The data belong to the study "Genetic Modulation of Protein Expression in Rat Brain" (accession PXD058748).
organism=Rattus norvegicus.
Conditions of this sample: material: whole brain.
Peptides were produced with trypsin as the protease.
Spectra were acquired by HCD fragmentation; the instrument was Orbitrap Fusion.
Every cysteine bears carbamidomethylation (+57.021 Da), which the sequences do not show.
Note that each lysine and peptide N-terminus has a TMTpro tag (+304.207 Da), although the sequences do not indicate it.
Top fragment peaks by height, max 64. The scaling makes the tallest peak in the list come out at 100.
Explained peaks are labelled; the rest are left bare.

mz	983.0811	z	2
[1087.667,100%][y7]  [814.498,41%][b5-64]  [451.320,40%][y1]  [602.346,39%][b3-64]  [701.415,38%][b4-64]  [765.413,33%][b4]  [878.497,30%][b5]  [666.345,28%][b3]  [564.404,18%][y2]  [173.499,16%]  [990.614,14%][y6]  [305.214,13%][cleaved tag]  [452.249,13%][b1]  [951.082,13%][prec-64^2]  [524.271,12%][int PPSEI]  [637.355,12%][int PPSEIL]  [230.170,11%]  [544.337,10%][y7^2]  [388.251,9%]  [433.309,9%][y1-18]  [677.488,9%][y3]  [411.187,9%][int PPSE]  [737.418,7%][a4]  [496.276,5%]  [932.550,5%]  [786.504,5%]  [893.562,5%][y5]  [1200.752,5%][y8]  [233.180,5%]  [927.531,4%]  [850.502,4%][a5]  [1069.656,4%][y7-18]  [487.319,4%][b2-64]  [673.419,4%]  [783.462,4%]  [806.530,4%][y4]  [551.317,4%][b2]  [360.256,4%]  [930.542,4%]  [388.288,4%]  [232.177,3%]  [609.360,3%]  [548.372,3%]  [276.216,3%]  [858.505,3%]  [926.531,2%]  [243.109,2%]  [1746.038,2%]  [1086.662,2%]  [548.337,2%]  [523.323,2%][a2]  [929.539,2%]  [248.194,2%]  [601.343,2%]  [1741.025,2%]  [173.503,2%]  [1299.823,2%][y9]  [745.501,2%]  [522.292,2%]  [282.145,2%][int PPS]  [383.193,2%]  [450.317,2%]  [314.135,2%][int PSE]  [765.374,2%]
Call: M[+15.9949]VDVIPPSEILK (prob. 0.99)
Modifications: oxidation on M1 | Chemical formula: C77[13C]14H155N15[15N]4O25S | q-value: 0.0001